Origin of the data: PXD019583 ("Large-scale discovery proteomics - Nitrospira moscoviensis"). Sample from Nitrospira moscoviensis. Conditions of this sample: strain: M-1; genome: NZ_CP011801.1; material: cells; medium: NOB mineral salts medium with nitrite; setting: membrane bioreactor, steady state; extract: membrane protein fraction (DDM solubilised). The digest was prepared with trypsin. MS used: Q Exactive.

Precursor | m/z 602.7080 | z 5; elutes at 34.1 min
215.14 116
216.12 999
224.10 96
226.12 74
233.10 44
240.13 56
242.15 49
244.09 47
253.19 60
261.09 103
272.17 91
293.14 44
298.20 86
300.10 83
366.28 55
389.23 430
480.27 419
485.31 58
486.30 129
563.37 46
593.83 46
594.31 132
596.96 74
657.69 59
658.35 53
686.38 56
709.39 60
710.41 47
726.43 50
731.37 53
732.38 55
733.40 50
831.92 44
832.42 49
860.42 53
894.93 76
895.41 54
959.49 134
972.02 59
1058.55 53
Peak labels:
480.27,y4
594.31,y5 +N
731.37,y6 +H
860.42,y7 +E
959.49,y8 +V
1058.55,y9 +V
593.83,y10++ +K
658.35,y11++ +E
831.92,y14++ +EAF
300.10,b3-NH3
832.42,y14++ iso1
Proposed sequence: ANMEIQNYKAAIEAFEKVVEHNPAHR
Assignment confidence: 0.90
Elemental formula: C132H205N39O40S; Error: +3.6 ppm; Intensity explained: 26%; Bonds covered: 9 of 25; Source protein: Uncharacterized protein (NITMOv2_1002, A0A0K2G9A6); Protein positions: 37-62; Taxon: Nitrospira moscoviensis; Order taken from the database: A1-I12, E13-F15, P23-R26